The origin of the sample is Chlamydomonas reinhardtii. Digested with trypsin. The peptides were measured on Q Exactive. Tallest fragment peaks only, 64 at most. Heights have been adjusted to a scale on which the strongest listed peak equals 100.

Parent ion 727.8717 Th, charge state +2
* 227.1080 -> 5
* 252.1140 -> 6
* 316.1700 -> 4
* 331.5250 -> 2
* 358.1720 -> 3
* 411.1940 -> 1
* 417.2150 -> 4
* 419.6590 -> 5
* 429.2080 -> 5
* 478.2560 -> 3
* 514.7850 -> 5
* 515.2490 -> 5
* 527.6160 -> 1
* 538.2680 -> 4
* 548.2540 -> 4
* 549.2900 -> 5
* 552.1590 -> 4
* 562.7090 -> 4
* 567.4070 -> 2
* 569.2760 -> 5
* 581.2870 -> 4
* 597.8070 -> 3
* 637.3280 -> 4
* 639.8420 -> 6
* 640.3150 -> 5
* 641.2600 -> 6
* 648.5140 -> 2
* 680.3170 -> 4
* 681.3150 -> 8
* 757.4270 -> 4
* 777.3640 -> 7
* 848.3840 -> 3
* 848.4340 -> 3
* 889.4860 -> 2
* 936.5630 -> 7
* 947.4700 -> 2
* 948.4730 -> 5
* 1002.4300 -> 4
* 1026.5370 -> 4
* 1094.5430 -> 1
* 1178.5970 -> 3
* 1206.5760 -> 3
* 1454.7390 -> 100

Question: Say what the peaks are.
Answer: y8+ 889.4860; y9+ +H 1026.5370; y10++ +A 549.2900; b4+ 358.1720; b5+ +A 429.2080; b7+ +HN 680.3170; b8+ +P 777.3640; b10+ +AV 947.4700; b11+ +F 1094.5430; y7-H2O+ 757.4270; b5-H2O+ 411.1940; b6-H2O+ 548.2540; precursor+ 1454.7390

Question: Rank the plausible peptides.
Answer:
#1 ASQAAHNPAVFVDK (confidence 99%)

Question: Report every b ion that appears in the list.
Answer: b4, b5, b7, b8, b10 and b11.

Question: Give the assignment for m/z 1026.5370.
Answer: m/z 1026.5370 represents y9+, namely the last 9 residues (HNPAVFVDK), charge 1+.

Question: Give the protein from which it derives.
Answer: Succinate--CoA ligase [ADP-forming] subunit alpha, mitochondrial (CHLRE_03g193850v5, A8IWJ8), residues 27 to 40.